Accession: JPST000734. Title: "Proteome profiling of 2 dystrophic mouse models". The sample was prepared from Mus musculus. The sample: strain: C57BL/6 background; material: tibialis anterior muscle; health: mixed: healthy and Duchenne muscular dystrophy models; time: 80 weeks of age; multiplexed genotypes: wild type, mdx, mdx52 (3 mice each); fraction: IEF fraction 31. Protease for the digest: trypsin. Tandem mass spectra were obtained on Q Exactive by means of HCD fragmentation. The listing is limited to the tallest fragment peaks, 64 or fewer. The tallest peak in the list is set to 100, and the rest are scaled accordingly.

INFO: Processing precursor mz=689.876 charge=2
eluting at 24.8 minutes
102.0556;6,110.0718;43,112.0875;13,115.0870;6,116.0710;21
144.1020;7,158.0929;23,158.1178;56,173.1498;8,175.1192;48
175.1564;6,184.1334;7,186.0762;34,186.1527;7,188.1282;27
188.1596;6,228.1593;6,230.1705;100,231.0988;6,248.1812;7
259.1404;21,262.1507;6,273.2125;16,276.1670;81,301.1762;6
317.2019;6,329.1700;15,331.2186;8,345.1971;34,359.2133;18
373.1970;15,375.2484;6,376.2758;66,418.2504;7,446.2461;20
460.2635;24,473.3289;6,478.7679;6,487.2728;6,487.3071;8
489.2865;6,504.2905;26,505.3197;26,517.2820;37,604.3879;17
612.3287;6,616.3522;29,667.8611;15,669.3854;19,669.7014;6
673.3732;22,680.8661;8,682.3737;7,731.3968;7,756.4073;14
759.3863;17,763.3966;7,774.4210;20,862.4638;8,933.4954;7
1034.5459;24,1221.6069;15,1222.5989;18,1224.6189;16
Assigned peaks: [(230.17, "cleaved tag"), (276.17, "y2"), (175.12, "y1"), (517.28, "b3"), (345.20, "b1"), (616.35, "b4"), (1034.55, "y10"), (158.09, "y1-NH3"), (673.37, "b5"), (259.14, "y2-NH3"), (774.42, "b6"), (446.25, "b2"), (373.20, "y7-H2O++"), (756.41, "b6-H2O"), (112.09, "Imm-R-NH3"), (862.46, "y8"), (680.87, "parent-H2O++"), (763.40, "y7"), (418.25, "a2"), (933.50, "y9"), (317.20, "a1"), (102.06, "Imm-E"), (489.29, "a3")]
Match: [TMT6plex]-DTAVGTVTETR - 0.99
Formula: C54[13C]4H100N15[15N]O22
Calculated mass: 1377.7303 Da
Matched intensity: 47%
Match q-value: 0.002
Stretches of unproven order: V7-E9